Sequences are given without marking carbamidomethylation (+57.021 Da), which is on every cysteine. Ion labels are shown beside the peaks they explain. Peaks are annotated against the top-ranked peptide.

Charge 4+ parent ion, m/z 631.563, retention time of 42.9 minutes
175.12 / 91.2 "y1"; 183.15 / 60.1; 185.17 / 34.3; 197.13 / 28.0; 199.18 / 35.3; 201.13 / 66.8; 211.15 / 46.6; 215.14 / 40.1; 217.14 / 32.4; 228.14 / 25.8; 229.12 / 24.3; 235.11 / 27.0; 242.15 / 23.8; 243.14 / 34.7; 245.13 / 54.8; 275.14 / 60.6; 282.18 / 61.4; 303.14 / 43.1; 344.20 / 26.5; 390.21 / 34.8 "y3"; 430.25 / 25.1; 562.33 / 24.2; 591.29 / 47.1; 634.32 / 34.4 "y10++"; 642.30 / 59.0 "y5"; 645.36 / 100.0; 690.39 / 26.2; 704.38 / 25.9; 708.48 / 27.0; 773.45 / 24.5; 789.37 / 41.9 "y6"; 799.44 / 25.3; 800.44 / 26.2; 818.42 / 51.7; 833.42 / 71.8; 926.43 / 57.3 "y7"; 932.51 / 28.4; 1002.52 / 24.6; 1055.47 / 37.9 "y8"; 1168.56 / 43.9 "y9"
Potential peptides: {"FQGPPGSFFGYAVLEHFHDNTR": "highly likely, 90%"}
Modifications: none
Elemental formula: C118H159N31O32
Monoisotopic mass: 2522.1767 Da
Share of listed intensity explained: 24%
Bonds covered: 8 of 21
Protein: Integrin subunit alpha 9 (Itga9, D3ZN51)
Residues: 161-182
Neutral mass: 2522.223 Da
Order taken from the database: F1-A12, H18-D19, N20-T21

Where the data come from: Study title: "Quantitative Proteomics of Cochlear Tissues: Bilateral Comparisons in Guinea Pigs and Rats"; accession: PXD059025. Species in the dataset: Rattus norvegicus and Cavia porcellus. Sample details: run type: fraction series; material: cochlea (whole tissue); health: healthy; extract: SDS-PAGE in-gel trypsin digest; fraction: gel slice 2. Digestion: trypsin. Instrument: Q Exactive, HCD.